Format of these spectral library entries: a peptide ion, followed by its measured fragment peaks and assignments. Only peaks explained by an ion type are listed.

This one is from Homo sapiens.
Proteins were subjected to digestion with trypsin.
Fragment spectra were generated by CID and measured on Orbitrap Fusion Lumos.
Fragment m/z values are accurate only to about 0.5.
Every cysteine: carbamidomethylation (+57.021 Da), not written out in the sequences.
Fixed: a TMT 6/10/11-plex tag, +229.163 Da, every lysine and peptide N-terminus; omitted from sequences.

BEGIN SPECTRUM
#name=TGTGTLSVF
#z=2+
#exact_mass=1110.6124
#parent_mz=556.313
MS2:
Mz 166.1 | y 1 | ion y1,
Mz 464.8 | y 100 | ion y4,
Mz 547.4 | y 11 | ion prec-H2O(2+),
Mz 760.4 | y 4 | ion b6,
Mz 829.5 | y 6 | ion b7-H2O,
Mz 847.5 | y 6 | ion b7,
Mz 946.6 | y 5 | ion b8
END SPECTRUM
ID confidence: 0.99